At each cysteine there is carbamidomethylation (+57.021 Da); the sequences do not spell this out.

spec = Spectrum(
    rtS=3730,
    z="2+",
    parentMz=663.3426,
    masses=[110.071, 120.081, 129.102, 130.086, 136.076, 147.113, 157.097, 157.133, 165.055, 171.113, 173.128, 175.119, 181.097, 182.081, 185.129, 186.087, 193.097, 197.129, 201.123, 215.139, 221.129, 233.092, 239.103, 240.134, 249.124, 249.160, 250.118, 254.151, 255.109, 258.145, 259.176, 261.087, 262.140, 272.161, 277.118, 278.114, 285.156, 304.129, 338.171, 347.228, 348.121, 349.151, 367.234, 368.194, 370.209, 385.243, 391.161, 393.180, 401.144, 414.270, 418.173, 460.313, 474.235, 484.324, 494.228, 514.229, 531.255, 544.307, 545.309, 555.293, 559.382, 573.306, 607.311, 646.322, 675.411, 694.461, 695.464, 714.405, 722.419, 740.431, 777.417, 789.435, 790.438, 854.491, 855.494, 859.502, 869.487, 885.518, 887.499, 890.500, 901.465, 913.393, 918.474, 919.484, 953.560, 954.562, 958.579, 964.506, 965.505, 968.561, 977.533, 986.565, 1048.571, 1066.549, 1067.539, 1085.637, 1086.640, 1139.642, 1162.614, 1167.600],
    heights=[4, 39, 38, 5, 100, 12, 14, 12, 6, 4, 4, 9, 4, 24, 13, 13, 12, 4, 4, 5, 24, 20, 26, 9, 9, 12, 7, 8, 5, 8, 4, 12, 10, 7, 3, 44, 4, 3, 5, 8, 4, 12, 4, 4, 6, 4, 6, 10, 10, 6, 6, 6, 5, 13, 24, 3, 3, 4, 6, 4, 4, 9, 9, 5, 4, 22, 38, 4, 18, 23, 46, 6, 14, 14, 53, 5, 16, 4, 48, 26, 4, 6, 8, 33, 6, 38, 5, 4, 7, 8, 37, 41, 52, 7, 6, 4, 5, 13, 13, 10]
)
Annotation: 136.076 -> imm. Y, 1048.571 -> y10, 777.417 -> y7, 278.114 -> b2, 129.102 -> y1-H2O, 977.533 -> y9, 890.500 -> y8, 494.228 -> y4, 1162.614 -> y11, 261.087 -> b2-NH3, 349.151 -> b3, 147.113 -> y1, 262.140 -> y2, 393.180 -> y3, 607.311 -> y5, 254.151 -> internal ASL-H2O, 250.118 -> a2, 272.161 -> internal ASL, 418.173 -> b4-H2O, 130.086 -> y1-NH3, 646.322 -> y6-H2O, 348.121 -> internal TMD, 385.243 -> internal ASLI, 531.255 -> b5-H2O
Suggested sequence: YNASLIGLTMDK [99%]
Formula: C58H96N14O19S
Monoisotopic mass: 1324.6697 Da
Matched intensity: 36%
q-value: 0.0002
Cleavage: one end was not made by the enzyme

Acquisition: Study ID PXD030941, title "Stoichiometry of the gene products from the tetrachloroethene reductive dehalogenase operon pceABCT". Proteins were cut into peptides with trypsin. MS/MS acquired on Orbitrap Exploris 480.